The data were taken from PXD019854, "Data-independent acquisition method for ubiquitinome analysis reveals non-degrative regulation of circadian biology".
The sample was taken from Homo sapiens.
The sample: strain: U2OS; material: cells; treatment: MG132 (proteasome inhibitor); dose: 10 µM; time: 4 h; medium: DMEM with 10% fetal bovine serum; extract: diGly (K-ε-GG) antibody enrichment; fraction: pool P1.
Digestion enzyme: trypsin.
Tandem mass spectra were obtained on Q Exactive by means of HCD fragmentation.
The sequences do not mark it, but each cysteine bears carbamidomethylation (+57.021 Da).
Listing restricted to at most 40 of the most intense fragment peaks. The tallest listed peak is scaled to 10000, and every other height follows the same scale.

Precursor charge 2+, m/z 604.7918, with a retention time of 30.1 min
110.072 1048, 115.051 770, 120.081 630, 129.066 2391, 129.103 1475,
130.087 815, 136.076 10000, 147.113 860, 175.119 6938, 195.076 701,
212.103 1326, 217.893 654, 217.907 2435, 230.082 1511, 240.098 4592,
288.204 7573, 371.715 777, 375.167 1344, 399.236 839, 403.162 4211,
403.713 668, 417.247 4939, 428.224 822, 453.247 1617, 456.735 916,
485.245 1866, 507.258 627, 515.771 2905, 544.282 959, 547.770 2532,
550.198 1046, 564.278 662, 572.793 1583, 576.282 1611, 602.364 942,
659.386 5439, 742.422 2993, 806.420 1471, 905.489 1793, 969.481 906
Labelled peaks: immonium Y 136.076, y2 288.204, y1 175.119, y4 659.386, y3 417.247, b2 240.098, b3 403.162, y5-CH4SO 742.422, y6(2+) 485.245, y6-CH4SO 905.489, y6-CH4SO(2+) 453.247, p-CH4SO(2+) 572.793, y5 806.420, a3 375.167, a2 212.103, b4 550.198, y6 969.481, y3-H2O 399.236, y5-CH4SO(2+) 371.715, y5(2+) 403.713
Possible peptides:
1. [Gln->pyro-Glu]-QQYM[Oxidation]K[GG]ELR 0.99
Formula: C51H81N15O17S; Precursor error: +2.9 ppm; Share of listed intensity explained: 71%; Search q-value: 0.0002; Protein match: SWI/SNF-related matrix-associated actin-dependent regulator of chromatin subfamily E member 1-related (HMG20B, Q9P0W2); Residues: 128-135; Neutral mass: 1207.569 Da; Order taken from the database: Q1-Q2